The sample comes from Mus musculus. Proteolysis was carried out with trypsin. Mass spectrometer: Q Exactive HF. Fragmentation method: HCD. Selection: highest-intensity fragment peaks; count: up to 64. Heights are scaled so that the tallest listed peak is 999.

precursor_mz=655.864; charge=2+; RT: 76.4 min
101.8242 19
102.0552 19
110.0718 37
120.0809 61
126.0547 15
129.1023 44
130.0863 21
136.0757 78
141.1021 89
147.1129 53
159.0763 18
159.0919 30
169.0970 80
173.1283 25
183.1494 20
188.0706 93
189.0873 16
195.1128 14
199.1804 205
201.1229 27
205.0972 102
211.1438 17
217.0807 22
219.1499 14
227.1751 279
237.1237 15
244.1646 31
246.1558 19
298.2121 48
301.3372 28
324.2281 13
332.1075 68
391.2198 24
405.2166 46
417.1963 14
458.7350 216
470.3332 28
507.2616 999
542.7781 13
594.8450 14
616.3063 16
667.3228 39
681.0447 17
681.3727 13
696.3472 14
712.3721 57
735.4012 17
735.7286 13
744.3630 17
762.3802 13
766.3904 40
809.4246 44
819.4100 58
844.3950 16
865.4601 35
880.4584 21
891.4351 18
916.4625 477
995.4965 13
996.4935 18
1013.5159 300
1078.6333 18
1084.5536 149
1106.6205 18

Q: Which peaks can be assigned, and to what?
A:
507.26	y10++
916.46	y9+
1013.52	y10+
227.18	b2+
458.74	y9++
199.18	a2+
1084.55	y11+
205.10	y1+
141.10	AP-CO internal
169.10	AP internal
819.41	y8+
298.21	b3+
159.09	Imm-W
1078.63	a12+
1106.62	b12+
996.49	y10-NH3+
195.11	PP internal
995.50	y10-H2O+
542.78	y11++

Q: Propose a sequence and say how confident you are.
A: ILAPPGGRSSGIW
Est. probability: 99%
Runners-up: none in contention

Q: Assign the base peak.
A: That's y10++ at m/z 507.2616, in other words the last 10 residues (PPGGRSSGIW), charge 2+.